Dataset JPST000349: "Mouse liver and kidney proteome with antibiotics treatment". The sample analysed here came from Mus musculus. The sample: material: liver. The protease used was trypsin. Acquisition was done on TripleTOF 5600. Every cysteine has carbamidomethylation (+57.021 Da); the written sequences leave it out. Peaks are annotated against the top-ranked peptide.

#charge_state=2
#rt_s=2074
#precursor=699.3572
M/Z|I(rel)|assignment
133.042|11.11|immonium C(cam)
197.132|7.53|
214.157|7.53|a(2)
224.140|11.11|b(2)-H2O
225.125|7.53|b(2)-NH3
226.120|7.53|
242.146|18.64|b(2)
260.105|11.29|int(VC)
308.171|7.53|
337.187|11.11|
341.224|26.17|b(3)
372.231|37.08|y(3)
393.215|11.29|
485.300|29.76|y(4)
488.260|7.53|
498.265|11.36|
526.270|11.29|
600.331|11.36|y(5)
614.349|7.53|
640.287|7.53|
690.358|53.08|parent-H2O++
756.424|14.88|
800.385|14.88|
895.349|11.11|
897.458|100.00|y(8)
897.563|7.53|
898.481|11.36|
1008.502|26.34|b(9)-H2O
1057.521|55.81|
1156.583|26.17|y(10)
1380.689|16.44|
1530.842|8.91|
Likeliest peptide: QLVCPAEDLPQK
Estimated confidence: 99%
Molecular formula: C60H100N16O20S
Theoretical neutral mass: 1396.7021 Da
Precursor error: -1.6 ppm
Share of listed intensity explained: 62%
Precursor neutral mass: 1396.700 Da
Residues whose order the peaks leave open: Q1-L2, P5-E7, P10-K12